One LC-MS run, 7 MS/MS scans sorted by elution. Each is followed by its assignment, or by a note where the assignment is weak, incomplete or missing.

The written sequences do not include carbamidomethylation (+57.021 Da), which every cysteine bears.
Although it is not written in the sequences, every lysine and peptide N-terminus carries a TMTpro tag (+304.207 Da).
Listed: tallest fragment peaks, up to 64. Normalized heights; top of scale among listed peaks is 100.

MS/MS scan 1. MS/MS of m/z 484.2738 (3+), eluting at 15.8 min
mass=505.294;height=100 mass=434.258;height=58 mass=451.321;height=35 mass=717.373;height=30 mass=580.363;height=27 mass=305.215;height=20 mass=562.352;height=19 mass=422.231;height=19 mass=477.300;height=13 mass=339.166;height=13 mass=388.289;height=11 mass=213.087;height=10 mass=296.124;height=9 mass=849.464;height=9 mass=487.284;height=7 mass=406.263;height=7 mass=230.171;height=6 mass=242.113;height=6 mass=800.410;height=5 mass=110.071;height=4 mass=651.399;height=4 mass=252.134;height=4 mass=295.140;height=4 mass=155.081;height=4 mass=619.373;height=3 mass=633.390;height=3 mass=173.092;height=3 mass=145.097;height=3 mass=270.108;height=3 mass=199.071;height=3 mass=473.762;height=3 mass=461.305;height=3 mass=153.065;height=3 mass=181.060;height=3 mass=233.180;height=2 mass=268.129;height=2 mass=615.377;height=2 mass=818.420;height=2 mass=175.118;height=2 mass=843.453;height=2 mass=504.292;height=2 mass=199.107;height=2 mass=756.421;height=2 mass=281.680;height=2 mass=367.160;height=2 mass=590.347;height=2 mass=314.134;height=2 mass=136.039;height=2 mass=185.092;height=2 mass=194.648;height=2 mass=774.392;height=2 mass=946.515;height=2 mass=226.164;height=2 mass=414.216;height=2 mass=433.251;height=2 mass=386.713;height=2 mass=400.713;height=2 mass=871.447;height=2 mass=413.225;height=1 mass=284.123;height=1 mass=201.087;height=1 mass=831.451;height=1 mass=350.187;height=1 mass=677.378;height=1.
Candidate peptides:
1. EAPDT[Dehydrated]AEK (moderate)
2. EAPDTAE[Dehydrated]K (very low)
The site of the modification is ambiguous.
Protein's organism: Homo sapiens
Measured neutral mass: 1449.800 Da
Interpreted peaks under the best match: 155.081 -> int(T[Dehydrated]A); 173.092 -> int(AE-CO); 181.060 -> int(DT[Dehydrated]-H2O); 185.092 -> int(PD-CO); 199.071 -> int(DT[Dehydrated]); 201.087 -> int(AE); 213.087 -> int(PD); 226.164 -> y1 2+; 270.108 -> int(DT[Dehydrated]A); 281.680 -> y2-H2O 2+; 284.123 -> int(APD); 296.124 -> int(PDT[Dehydrated]); 305.215 -> cleaved tag; 367.160 -> int(APDT[Dehydrated]); 406.263 -> a1; 434.258 -> b1; 451.321 -> y1; 473.762 -> y6 2+; 477.300 -> a2; 487.284 -> b2-H2O; 505.294 -> b2; 562.352 -> y2-H2O; 580.363 -> y2; 633.390 -> y3-H2O; 651.399 -> y3; 717.373 -> b4; 800.410 -> b5; 831.451 -> y5-H2O; 843.453 -> a6; 849.464 -> y5; 871.447 -> b6; 946.515 -> y6

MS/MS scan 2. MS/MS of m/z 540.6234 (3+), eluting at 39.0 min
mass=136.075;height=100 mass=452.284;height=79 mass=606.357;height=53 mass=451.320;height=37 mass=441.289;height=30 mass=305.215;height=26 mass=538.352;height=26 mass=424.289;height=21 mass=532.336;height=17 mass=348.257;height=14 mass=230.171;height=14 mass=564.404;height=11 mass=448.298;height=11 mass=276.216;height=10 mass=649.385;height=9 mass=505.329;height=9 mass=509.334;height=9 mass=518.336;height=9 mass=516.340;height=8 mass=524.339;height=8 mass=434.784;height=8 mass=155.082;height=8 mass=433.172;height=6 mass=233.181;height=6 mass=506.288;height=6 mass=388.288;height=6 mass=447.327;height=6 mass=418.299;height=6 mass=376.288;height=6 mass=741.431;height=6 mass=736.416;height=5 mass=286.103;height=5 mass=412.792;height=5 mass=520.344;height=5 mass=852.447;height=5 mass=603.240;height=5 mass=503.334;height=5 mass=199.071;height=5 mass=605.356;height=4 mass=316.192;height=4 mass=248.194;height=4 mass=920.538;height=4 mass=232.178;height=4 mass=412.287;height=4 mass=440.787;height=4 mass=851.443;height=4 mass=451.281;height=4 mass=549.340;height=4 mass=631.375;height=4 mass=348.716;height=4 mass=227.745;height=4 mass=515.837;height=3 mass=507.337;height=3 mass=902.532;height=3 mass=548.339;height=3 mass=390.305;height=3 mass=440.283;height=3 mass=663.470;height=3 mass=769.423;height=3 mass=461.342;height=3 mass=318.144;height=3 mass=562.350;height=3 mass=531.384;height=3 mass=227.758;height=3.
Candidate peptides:
1. FPGYDSE[Dehydrated]SK (moderate)
2. FPGYDS[Dehydrated]ESK (very low)
The site of the modification is ambiguous.
Protein's organism: Homo sapiens
Measured neutral mass: 1618.848 Da
Interpreted peaks under the best match: 136.075 -> Imm-Y; 155.082 -> int(PG); 199.071 -> int(SE[Dehydrated]); 286.103 -> int(SE[Dehydrated]S); 305.215 -> cleaved tag; 316.192 -> y3-H2O 2+; 318.144 -> int(PGY); 424.289 -> a1; 433.172 -> int(PGYD); 451.320 -> y1; 452.284 -> b1; 520.344 -> y2-H2O; 538.352 -> y2; 549.340 -> b2; 606.357 -> b3; 631.375 -> y3-H2O; 649.385 -> y3; 736.416 -> y4; 741.431 -> a4; 769.423 -> b4; 851.443 -> y5

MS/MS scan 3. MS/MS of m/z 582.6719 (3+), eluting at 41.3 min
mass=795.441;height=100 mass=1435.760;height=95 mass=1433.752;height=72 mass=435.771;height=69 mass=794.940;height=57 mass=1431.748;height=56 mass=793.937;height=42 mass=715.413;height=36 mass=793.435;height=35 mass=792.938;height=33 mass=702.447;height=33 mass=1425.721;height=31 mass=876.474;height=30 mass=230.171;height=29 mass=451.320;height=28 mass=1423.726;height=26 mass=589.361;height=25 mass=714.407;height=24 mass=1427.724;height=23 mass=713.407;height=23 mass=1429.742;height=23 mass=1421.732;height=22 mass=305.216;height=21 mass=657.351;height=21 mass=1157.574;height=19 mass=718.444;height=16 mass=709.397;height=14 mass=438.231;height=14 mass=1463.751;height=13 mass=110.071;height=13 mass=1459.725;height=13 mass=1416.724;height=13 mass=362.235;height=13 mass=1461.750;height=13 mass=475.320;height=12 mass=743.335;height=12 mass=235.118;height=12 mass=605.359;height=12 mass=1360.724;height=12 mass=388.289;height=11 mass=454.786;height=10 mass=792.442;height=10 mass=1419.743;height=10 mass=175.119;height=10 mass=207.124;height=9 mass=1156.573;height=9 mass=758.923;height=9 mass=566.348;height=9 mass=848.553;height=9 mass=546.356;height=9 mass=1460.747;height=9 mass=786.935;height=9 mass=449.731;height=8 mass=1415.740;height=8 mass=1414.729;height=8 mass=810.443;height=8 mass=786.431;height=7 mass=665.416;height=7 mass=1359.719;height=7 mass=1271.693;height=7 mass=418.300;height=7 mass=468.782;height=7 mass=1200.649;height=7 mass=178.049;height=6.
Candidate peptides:
1. GIATNDVGIQK + a sodium ion in place of a proton (+21.982 Da) (site open) (low)
Measured neutral mass: 1744.994 Da
Interpreted peaks: 305.216 -> cleaved tag; 362.235 -> b1; 451.320 -> y1; 475.320 -> b2; 546.356 -> b3; 848.553 -> y5; 1200.649 -> y8; 1271.693 -> y9

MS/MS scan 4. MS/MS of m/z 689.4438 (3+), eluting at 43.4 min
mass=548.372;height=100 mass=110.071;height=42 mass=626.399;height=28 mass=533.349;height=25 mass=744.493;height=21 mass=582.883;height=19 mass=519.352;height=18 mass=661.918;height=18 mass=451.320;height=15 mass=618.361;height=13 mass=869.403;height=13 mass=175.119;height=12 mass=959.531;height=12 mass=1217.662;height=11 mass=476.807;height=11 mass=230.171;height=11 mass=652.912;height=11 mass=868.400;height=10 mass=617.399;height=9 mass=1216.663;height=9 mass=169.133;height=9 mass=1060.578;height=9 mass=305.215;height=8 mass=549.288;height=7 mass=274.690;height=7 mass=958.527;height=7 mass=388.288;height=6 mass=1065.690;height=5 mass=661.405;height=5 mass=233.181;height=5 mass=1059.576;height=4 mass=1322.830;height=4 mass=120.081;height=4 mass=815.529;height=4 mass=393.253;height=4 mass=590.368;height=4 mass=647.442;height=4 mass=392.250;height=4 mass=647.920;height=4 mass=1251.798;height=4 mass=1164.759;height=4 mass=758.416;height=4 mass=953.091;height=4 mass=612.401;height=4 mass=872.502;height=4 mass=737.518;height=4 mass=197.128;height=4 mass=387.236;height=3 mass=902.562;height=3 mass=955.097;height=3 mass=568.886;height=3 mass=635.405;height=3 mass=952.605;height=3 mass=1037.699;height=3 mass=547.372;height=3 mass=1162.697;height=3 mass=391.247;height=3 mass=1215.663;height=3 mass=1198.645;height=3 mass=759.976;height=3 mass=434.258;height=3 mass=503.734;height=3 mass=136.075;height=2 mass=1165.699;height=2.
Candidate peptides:
1. IQKSSGIPVKP (low)
Measured neutral mass: 2065.310 Da
Interpreted peaks: 274.690 -> y2 2+; 305.215 -> cleaved tag; 533.349 -> b4 2+; 548.372 -> y2; 647.442 -> y3; 652.912 -> b7-H2O 2+; 661.918 -> b7 2+; 744.493 -> y4; 759.976 -> b9 2+; 1037.699 -> a4; 1065.690 -> b4; 1322.830 -> b7

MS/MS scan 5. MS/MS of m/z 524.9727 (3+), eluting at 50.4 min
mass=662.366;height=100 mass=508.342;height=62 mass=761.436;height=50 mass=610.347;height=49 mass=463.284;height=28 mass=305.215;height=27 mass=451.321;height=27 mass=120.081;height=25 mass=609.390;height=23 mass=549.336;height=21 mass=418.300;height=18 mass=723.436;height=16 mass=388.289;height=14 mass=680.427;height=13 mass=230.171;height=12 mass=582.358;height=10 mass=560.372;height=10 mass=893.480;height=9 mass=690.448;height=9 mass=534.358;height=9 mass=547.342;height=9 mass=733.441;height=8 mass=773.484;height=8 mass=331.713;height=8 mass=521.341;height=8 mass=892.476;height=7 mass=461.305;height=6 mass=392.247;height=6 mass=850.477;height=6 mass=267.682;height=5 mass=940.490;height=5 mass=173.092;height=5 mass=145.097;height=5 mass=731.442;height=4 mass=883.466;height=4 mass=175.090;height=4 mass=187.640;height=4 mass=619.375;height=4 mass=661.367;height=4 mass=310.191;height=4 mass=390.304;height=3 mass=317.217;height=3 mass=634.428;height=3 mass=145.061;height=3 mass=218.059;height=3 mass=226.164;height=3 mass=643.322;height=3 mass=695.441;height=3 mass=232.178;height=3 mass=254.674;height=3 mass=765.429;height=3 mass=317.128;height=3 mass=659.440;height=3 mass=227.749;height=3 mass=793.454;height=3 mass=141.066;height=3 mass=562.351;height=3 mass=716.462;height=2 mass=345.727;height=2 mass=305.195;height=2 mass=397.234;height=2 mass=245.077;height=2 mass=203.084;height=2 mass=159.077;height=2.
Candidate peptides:
1. IEDVMATGK at M+1 (very high)
Protein's organism: Homo sapiens
Measured neutral mass: 1571.896 Da (M+1 peak)
Interpreted peaks: 141.066 -> int(TG-H2O); 145.097 -> int(AT-CO); 159.077 -> int(TG); 173.092 -> int(AT); 175.090 -> int(MA-CO); 203.084 -> int(MA); 226.164 -> y1 2+; 245.077 -> int(ED); 254.674 -> y2 2+; 305.195 -> y3 2+; 305.215 -> cleaved tag; 331.713 -> y4-H2O 2+; 390.304 -> a1; 397.234 -> y5-H2O 2+; 418.300 -> b1; 451.321 -> y1; 508.342 -> y2; 547.342 -> b2; 609.390 -> y3; 662.366 -> b3; 680.427 -> y4; 733.441 -> a4; 761.436 -> b4; 793.454 -> y5-H2O; 892.476 -> b5; 893.480 -> b5 isotope

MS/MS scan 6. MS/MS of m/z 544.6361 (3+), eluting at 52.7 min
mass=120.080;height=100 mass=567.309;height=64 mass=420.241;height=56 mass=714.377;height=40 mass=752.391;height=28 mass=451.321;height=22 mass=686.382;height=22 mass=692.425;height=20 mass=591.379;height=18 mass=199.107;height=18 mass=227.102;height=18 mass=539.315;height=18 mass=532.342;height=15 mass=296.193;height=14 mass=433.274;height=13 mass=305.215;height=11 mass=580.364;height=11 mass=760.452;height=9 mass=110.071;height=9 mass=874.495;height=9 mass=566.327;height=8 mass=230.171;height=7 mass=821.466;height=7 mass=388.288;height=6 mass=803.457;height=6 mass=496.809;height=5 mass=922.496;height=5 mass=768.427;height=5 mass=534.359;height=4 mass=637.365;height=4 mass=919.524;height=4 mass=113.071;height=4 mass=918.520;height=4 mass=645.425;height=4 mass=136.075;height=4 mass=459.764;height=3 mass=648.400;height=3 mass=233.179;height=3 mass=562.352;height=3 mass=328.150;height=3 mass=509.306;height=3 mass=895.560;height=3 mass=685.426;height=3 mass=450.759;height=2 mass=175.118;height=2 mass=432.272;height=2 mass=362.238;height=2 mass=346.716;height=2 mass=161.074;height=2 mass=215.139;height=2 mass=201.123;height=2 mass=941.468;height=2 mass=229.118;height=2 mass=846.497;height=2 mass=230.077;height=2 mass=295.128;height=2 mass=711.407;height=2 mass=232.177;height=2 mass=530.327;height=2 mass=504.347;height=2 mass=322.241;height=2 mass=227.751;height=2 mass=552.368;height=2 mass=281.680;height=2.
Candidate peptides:
1. DFFPETGT[Dehydrated]K (high)
Protein's organism: Homo sapiens
Measured neutral mass: 1630.886 Da
Interpreted peaks: 120.080 -> Imm-F; 199.107 -> int(PE-CO); 227.102 -> int(PE); 296.193 -> y3 2+; 305.215 -> cleaved tag; 328.150 -> int(PET); 346.716 -> y4 2+; 420.241 -> b1; 450.759 -> y6-H2O 2+; 451.321 -> y1; 459.764 -> y6 2+; 534.359 -> y2; 539.315 -> a2; 567.309 -> b2; 591.379 -> y3; 686.382 -> a3; 692.425 -> y4; 714.377 -> b3; 803.457 -> y5-H2O; 821.466 -> y5; 918.520 -> y6; 919.524 -> y6 isotope

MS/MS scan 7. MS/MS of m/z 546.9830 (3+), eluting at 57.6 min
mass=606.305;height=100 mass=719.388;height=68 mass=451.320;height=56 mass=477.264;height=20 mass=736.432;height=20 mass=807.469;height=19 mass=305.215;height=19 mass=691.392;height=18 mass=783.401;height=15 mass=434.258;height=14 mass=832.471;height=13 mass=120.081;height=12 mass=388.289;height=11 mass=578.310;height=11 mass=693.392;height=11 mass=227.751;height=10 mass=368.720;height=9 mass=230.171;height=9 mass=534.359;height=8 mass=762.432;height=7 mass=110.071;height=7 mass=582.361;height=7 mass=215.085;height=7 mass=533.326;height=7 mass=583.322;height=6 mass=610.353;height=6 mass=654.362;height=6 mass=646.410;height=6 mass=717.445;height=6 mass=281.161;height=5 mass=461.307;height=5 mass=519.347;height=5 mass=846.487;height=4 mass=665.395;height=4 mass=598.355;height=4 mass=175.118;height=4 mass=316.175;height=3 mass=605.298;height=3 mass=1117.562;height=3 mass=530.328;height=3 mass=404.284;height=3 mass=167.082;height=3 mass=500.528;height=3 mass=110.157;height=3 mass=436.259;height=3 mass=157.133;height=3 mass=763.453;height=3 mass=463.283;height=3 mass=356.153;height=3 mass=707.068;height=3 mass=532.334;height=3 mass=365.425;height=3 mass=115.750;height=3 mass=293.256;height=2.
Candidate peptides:
1. GDEILAAT[Dehydrated]MK (high)
Protein's organism: Homo sapiens
Measured neutral mass: 1637.927 Da
Interpreted peaks: 215.085 -> int(T[Dehydrated]M); 305.215 -> cleaved tag; 368.720 -> y4 2+; 451.320 -> y1; 477.264 -> b2; 578.310 -> a3; 582.361 -> y2; 606.305 -> b3; 665.395 -> y3; 691.392 -> a4; 719.388 -> b4; 736.432 -> y4; 807.469 -> y5; 832.471 -> b5

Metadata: The biological material was derived from Homo sapiens. Cell lysis in 8 M urea/EPPS, reduction (TCEP), alkylation (iodoacetamide), chloroform-methanol precipitation, Lys-C/trypsin digestion, TMTpro/TMTproD labelling with bridge channel, pooling, Sep-Pak desalting; Orbitrap Exploris 480 / Eclipse LC-MS/MS. Experimental condition: material: cells. The proteins had been digested by trypsin. The fragmentation method was HCD.